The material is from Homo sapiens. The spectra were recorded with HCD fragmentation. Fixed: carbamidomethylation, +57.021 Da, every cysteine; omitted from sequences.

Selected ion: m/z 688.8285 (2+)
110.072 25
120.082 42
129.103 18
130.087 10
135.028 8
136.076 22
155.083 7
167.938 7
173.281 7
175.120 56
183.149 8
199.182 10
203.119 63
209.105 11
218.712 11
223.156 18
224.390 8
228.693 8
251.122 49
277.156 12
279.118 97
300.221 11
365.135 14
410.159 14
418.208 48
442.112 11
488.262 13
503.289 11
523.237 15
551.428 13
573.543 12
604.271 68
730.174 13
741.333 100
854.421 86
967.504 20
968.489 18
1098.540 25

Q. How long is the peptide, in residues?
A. 11 amino acid residues.

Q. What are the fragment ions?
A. 175.120 y1+ +R; 418.208 y3+ +QD; 604.271 y5+ +AD; 741.333 y6+ +H; 854.421 y7+ +I; 967.504 y8+ +L; 1098.540 y9+ +M; 279.118 b2+ +FM; 410.159 b3+ +M; 523.237 b4+ +L; 251.122 a2+; 209.105 internal-HA; 110.072 immonium H; 120.082 immonium F

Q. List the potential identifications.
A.
- FMMLIHADQDR (confident)

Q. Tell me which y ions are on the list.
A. y1, y3, y5, y6, y7, y8 and y9.